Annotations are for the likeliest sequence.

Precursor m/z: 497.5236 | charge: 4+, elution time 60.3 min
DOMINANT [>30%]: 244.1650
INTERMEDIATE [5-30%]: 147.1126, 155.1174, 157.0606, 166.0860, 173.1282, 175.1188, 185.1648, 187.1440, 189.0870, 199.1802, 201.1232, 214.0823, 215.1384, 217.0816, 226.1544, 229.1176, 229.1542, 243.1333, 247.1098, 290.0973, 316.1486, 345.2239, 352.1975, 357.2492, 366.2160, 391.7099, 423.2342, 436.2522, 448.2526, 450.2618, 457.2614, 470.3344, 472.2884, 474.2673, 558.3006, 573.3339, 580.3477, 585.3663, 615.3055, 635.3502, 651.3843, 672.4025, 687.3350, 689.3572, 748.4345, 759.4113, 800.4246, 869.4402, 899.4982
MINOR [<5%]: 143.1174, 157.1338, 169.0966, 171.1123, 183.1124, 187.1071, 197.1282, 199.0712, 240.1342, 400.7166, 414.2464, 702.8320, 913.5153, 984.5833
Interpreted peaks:
147.1126 y1 +K
244.1650 y2 +P
357.2492 y3 +L
470.3344 y4 +I
585.3663 y5 +D
672.4025 y6 +S
759.4113 y7 +S
243.1333 b2 +IE
615.3055 b5 +TRD
800.4246 b7 +GK
400.7166 b7^2
913.5153 b8 +L
457.2614 b8^2
226.1544 y2-H2O
391.7099 b7-H2O^2
448.2526 b8-H2O^2
215.1384 a2
290.0973 internal SSD
316.1486 internal VSE
Sequence: IETRDGKLVSESSDILPK
Reliability: almost certain
Mods: none
Chemical formula: C85H147N23O31
Theoretical neutral mass: 1986.0633 Da
Explained intensity: 43%
From protein: Keratin, type II cytoskeletal 8 (KRT8, F6WKL7)
Location: 475-492
Taxon: Equus caballus
Measured neutral mass: 1986.065 Da

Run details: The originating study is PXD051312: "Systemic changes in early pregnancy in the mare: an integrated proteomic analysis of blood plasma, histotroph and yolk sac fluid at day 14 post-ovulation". Species sampled: Equus caballus. Proteins were subjected to digestion with trypsin. Fragmentation = HCD.